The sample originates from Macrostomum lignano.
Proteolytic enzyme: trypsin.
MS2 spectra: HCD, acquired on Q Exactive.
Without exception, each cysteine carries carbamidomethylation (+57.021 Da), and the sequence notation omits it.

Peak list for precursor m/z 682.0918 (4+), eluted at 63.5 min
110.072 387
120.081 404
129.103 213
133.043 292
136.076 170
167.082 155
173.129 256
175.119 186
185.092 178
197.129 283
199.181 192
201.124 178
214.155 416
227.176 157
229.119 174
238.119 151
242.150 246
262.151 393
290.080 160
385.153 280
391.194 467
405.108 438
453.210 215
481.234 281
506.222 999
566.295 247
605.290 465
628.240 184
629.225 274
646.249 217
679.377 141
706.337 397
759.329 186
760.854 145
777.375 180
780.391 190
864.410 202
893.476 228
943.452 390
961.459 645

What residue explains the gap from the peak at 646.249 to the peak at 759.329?
The step is 113.080; leucine or isoleucine (L/I) has residue mass 113.084 and matches it.

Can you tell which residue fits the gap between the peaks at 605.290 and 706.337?
With a residue mass of 101.048, threonine (T) matches the gap of 101.047.

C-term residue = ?
Arginine, i.e. R.

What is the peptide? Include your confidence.
QICEDILDVLDSHLIPSATVDESR
Estimated confidence: high, 99%

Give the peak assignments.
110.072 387 immonium H
120.081 404 n/a
129.103 213 n/a
133.043 292 immonium C(cam)
136.076 170 n/a
167.082 155 internal PS-H2O
173.129 256 internal TV-CO
175.119 186 y_1
185.092 178 internal PS
197.129 283 n/a
199.181 192 internal IL-CO
201.124 178 internal TV
214.155 416 a_2
227.176 157 internal IL
229.119 174 internal DI
238.119 151 n/a
242.150 246 b_2
262.151 393 y_2
290.080 160 internal CE
385.153 280 b_3-NH3
391.194 467 y_3
405.108 438 internal CED
453.210 215 internal LDSH
481.234 281 y_9^2
506.222 999 y_4
566.295 247 n/a
605.290 465 y_5
628.240 184 b_5-H2O
629.225 274 b_5-NH3
646.249 217 b_5
679.377 141 n/a
706.337 397 y_6
759.329 186 b_6
760.854 145 b_13-H2O^2
777.375 180 y_7
780.391 190 n/a
864.410 202 y_8
893.476 228 n/a
943.452 390 y_9-H2O
961.459 645 y_9

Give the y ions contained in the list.
y1, y2, y3, y4, y5, y6, y7, y8 and y9.

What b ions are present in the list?
b2, b5 and b6.